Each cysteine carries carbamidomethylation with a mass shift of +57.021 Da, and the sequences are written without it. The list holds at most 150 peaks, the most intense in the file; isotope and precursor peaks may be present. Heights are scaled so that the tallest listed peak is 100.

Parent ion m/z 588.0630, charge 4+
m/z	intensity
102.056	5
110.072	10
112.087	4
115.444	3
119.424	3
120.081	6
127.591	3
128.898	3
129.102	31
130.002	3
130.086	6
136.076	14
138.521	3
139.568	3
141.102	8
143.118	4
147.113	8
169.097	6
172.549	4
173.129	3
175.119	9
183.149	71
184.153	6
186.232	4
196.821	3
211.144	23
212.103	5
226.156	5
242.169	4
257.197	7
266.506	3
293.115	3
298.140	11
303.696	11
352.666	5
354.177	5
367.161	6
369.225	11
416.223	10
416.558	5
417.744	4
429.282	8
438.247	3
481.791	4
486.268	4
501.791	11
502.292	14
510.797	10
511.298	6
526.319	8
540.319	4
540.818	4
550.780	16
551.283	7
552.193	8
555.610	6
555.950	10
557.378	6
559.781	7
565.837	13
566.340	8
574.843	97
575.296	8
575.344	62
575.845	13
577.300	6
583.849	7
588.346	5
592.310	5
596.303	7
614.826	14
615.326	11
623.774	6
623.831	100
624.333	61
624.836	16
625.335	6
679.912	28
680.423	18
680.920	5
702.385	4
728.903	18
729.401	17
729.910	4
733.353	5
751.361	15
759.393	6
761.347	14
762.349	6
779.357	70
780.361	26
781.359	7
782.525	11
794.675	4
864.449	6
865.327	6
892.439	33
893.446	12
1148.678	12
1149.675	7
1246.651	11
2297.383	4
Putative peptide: no reliable match
Measured neutral mass: 2348.223 Da

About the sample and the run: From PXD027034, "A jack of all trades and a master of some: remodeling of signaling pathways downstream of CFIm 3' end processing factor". Source species: Homo sapiens. Spectra were acquired on Q Exactive HF.